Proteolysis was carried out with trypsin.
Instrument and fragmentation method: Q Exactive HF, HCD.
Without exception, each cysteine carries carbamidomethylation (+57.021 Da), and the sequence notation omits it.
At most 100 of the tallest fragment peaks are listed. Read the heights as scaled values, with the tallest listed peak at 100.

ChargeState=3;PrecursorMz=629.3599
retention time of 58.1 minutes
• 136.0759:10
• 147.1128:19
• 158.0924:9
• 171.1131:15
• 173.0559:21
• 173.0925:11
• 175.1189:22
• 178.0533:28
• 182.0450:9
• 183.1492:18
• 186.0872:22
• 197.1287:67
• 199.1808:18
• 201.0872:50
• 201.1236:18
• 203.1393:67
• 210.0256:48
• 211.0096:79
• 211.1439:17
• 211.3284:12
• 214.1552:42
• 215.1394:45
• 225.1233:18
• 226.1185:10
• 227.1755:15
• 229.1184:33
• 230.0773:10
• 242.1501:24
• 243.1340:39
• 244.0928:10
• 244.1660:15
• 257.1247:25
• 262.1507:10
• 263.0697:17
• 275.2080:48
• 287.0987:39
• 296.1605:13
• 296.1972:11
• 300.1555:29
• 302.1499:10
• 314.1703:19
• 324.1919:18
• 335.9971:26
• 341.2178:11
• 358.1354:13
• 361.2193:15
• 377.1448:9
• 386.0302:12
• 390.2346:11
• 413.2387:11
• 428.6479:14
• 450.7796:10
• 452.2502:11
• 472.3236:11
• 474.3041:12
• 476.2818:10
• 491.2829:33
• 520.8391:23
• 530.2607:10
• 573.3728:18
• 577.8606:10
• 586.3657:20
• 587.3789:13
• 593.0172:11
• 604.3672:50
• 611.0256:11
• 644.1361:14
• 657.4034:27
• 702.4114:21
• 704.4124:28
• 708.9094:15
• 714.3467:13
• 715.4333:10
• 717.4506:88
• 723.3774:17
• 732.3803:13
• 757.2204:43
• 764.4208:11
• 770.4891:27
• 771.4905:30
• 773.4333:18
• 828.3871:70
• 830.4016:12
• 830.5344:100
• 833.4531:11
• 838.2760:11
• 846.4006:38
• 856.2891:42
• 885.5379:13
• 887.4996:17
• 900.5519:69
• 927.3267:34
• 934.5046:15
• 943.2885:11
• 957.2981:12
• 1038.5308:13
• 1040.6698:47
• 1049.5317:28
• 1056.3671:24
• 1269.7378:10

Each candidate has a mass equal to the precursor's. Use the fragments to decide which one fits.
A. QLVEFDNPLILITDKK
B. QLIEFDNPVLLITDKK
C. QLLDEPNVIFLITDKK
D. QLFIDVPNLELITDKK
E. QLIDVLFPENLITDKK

Candidate A, QLVEFDNPLILITDKK. Matching b and y ions: 16 for A, 8 for B, 8 for C, 8 for D and 8 for E.

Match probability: 99%
Interpreted peaks: y1 147.1128, a2 214.1552, b2-NH3 225.1233, b2 242.1501, y2 275.2080, b3-NH3 324.1919, b3 341.2178, internal-FDN 377.1448, y3 390.2346, b4-H2O 452.2502, y4 491.2829, y9 2+ 520.8391, y10 2+ 577.8606, y5 604.3672, y12 2+ 708.9094, b6-H2O 714.3467, y6 717.4506, y13-H2O 2+ 764.4208, y13 2+ 773.4333, b7-H2O 828.3871, y7 830.5344, b7 846.4006, b9-H2O 1038.5308, y9 1040.6698, y11 1269.7378